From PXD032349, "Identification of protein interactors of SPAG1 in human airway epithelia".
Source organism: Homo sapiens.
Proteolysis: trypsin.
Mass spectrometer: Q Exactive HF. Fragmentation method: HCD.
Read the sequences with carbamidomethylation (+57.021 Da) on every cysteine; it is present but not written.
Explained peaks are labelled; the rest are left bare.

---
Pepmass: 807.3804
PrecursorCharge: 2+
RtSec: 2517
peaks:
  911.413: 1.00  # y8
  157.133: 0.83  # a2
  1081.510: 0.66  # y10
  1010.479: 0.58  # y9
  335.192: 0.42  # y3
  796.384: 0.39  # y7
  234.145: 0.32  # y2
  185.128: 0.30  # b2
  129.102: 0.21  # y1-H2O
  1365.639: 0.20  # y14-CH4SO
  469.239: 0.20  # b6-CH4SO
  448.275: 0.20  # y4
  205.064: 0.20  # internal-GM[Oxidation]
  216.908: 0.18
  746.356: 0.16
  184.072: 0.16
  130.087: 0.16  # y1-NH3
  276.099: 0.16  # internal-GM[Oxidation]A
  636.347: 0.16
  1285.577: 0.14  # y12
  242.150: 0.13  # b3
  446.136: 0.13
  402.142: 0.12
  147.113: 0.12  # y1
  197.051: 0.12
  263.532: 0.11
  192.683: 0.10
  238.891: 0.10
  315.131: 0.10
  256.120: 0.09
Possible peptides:
1) ALGSGM[Oxidation]AVDCSTLTSK | 99%
Elemental formula: C64H112N18O26S2 | Calculated monoisotopic mass: 1612.7437 Da | Bonds covered: 11 of 15 | Taxon: Homo sapiens | Precursor neutral mass: 1612.746 Da | Stretches of unproven order: A1-L2, G5-M6, C10-T12